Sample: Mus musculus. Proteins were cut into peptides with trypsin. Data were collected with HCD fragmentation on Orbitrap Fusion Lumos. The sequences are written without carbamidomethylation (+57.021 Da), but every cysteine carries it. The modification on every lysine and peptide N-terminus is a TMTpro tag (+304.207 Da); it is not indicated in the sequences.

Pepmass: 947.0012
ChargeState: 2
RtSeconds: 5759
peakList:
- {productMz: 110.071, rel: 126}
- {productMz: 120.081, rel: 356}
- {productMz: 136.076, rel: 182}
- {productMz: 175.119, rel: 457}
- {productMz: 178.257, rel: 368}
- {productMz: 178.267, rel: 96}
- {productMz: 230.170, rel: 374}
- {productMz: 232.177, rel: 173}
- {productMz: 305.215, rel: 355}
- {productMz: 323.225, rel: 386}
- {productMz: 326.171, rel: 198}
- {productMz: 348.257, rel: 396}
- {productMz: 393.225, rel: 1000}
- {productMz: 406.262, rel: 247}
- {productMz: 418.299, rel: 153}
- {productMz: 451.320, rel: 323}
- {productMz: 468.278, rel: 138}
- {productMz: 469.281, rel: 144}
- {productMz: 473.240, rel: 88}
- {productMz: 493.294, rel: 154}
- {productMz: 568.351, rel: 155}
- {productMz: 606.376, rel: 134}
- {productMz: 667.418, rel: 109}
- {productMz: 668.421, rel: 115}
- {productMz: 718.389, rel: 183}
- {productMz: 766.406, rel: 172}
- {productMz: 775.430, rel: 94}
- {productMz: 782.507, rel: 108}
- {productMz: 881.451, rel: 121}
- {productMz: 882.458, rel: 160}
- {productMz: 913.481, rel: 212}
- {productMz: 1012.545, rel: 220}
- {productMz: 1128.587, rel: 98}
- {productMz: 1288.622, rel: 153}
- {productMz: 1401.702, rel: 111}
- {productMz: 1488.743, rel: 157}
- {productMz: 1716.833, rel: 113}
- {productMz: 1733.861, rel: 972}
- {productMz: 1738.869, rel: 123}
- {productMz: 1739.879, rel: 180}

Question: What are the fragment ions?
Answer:
120.081  imm F
136.076  imm Y
175.119  y1
305.215  tag ion
326.171  int. PLD
393.225  y3
406.262  b1
473.240  int. PLDF
493.294  b2
606.376  b3
718.389  y6
766.406  b4
881.451  y7
913.481  b5
1012.545  b6

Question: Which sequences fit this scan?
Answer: TSLCFVYPLDFAR
Conf.: near certain
Close rivals: none

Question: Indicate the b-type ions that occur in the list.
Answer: b1, b2, b3, b4, b5 and b6.